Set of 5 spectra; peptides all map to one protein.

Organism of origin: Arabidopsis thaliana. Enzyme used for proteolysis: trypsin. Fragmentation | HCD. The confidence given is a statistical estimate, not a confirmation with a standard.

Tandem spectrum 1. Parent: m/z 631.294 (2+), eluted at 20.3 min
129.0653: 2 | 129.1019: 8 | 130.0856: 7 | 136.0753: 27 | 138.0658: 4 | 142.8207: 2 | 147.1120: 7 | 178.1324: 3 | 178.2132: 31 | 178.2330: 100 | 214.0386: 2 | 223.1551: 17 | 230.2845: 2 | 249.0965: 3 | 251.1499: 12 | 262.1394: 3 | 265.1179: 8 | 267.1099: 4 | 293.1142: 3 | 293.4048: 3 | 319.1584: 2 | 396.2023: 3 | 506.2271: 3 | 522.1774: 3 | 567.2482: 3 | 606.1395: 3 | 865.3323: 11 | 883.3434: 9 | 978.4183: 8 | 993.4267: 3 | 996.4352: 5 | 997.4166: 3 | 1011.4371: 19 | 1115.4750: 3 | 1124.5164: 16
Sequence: HLYERDEGDK, secure
Assigned peaks:
mz,ion
129.1019,y1-H2O
130.0856,y1-NH3
136.0753,Y immonium
147.1120,y1
223.1551,a2
251.1499,b2
262.1394,y2
319.1584,y3
396.2023,b3-H2O
506.2271,y8++
993.4267,y8-H2O
1011.4371,y8
1115.4750,b9
1124.5164,y9

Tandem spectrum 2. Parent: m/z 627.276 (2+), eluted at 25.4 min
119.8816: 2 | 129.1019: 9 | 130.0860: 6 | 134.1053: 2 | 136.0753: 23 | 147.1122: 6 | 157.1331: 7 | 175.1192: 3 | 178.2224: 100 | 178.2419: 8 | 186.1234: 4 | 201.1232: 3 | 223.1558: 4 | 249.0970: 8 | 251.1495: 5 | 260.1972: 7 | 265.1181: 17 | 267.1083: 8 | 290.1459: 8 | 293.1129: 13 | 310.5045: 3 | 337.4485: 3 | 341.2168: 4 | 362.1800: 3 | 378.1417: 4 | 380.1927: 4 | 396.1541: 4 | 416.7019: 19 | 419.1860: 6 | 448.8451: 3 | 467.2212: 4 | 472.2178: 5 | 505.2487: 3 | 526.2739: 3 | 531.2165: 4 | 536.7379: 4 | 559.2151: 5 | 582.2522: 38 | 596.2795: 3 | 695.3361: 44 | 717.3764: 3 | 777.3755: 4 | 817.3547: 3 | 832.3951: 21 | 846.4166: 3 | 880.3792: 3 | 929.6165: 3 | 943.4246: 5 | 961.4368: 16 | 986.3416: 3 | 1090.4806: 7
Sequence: YEEHLYERD, secure
Assigned peaks:
mz,ion
136.0753,Y immonium
223.1558,internal HL-CO
249.0970,internal EH-H2O
251.1495,internal HL
265.1181,a2
267.1083,internal EH
290.1459,y2
293.1129,b2
362.1800,internal EHL-H2O
378.1417,internal EEH-H2O
380.1927,internal EHL
396.1541,internal EEH
416.7019,y6++
419.1860,y3
472.2178,y7-H2O++
531.2165,a4
536.7379,y8-H2O++
559.2151,b4
582.2522,y4
695.3361,y5
817.3547,b6-H2O
832.3951,y6
943.4246,y7-H2O
961.4368,y7
1090.4806,y8

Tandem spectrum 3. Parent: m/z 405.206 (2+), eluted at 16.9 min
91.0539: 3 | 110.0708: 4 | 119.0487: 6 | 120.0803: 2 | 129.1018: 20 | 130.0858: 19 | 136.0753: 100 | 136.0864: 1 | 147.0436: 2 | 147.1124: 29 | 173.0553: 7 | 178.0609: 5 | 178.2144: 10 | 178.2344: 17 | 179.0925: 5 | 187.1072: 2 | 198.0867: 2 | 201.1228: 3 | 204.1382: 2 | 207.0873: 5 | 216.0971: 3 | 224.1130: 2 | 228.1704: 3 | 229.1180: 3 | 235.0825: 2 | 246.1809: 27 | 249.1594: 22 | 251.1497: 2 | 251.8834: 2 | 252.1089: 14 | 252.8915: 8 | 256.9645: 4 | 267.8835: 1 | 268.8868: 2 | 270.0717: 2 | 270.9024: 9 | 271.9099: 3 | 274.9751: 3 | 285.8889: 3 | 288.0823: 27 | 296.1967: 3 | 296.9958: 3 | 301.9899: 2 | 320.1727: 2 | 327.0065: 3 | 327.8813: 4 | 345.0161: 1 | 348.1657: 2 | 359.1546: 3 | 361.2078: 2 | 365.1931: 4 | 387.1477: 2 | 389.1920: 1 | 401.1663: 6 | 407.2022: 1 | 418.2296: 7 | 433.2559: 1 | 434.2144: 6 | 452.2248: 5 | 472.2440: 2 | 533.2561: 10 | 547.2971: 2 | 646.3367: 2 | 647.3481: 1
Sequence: YIDGDVK, secure
Assigned peaks:
mz,ion
129.1018,y1-H2O
130.0858,y1-NH3
136.0753,Y immonium
147.1124,y1
173.0553,internal DG
201.1228,internal ID-CO
228.1704,y2-H2O
229.1180,internal ID
246.1809,y2
249.1594,a2
288.0823,internal DGD
361.2078,y3
387.1477,internal DGDV
401.1663,internal IDGD
418.2296,y4
533.2561,y5
646.3367,y6

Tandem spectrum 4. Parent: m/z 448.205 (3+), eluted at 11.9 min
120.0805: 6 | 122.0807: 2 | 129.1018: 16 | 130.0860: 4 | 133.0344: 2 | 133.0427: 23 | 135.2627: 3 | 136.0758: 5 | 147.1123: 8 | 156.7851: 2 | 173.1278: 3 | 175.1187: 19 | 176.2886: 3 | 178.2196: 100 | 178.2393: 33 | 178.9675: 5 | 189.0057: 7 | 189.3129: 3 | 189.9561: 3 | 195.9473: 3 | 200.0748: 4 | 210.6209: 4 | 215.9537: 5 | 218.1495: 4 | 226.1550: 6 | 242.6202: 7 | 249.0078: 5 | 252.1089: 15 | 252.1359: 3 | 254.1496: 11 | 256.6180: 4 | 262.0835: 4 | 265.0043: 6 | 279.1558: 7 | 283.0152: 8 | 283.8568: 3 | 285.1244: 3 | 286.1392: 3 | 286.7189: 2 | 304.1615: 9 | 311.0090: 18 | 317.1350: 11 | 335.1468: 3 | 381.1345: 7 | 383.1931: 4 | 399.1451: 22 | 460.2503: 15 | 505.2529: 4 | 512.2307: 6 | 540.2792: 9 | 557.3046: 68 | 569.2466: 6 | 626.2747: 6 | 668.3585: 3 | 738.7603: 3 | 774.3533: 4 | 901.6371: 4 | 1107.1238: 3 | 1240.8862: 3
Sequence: HNM(ox)LGGC(cam)PK(fo)ER, probable
Assigned peaks:
mz,ion
133.0427,C(cam) immonium
175.1187,y1
200.0748,b3++
252.1089,b2
256.6180,b4++
279.1558,y4++
285.1244,b5++
304.1615,y2
335.1468,b3-CH4SO
381.1345,b3-H2O
383.1931,internal PK(fo)E
399.1451,b3
460.2503,y3
505.2529,b5-CH4SO
512.2307,b4
540.2792,y4-NH3
557.3046,y4
569.2466,b5
626.2747,b6
774.3533,y6

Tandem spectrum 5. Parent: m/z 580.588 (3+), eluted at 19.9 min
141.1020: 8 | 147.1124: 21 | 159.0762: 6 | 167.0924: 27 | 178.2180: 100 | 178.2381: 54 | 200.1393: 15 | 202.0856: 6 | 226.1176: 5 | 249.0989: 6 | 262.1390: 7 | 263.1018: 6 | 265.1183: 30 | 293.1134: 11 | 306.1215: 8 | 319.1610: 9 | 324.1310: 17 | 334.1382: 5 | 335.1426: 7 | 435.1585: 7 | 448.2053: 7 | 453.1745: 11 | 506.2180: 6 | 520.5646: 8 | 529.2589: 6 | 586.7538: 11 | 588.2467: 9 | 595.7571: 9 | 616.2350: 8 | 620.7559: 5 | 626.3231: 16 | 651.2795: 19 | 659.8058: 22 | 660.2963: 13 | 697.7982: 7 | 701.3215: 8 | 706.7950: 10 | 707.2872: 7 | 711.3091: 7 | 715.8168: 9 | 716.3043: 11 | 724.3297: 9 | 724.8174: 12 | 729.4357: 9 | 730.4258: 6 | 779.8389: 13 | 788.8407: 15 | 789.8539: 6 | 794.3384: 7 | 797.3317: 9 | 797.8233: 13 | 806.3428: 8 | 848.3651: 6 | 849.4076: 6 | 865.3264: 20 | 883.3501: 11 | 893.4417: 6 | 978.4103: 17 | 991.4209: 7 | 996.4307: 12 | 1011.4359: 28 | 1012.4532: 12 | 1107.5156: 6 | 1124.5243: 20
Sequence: YEEH(cam)LYERDEGDK, probable
Assigned peaks:
mz,ion
147.1124,y1
262.1390,y2
265.1183,a2
293.1134,b2
319.1610,y3
435.1585,internal EEH(cam)-H2O
448.2053,y4
453.1745,internal EEH(cam)
506.2180,y8++
616.2350,b4
651.2795,y10-NH3++
659.8058,y10++
701.3215,y6-H2O
711.3091,b10++
715.8168,y11-NH3++
724.3297,y11++
779.8389,y12-H2O++
788.8407,y12++
797.3317,b12++
848.3651,y7
1011.4359,y8
1124.5243,y9

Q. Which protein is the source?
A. Glutathione S-transferase class-mu 26 kDa isozyme (P08515, Schistosoma japonicum).

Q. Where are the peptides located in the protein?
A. YEEHLYERD (28-36), YEEHLYERDEGDK (28-40), HLYERDEGDK (31-40), YIDGDVK (58-64), HNMLGGCPKER (79-89).

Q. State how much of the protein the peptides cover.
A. 31 of the 218 residues, or 14%.